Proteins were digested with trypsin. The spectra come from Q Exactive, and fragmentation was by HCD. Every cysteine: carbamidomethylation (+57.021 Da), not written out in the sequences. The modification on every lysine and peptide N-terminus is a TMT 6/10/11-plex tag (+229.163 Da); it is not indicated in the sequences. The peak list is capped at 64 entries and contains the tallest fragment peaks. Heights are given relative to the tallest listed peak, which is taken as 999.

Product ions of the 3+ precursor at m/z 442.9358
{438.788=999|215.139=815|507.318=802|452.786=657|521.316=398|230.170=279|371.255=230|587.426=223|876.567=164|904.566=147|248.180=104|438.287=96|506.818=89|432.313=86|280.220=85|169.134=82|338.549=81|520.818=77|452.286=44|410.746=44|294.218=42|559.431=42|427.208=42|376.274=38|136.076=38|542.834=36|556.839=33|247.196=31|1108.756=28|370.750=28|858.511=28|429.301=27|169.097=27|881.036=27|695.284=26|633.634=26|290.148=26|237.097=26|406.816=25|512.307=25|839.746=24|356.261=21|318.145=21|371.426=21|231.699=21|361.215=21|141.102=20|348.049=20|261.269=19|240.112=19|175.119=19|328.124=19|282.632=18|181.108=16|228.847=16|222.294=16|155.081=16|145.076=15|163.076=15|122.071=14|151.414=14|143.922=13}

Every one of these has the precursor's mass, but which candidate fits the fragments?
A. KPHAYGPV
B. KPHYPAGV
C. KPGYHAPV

(C)
b and y ion matches: 4 for A, 2 for B and 8 for C.

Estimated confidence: very likely
Annotation:
215.139	y2
452.786	b4²⁺
521.316	b5²⁺
230.170	cleaved tag
371.255	b3²⁺
587.426	b1
876.567	a4
904.566	b4
294.218	b1²⁺
559.431	a1
136.076	imm Y
556.839	b6²⁺
169.097	internal AP
512.307	b5-H2O²⁺
318.145	internal PGY
141.102	internal AP-CO
155.081	internal PG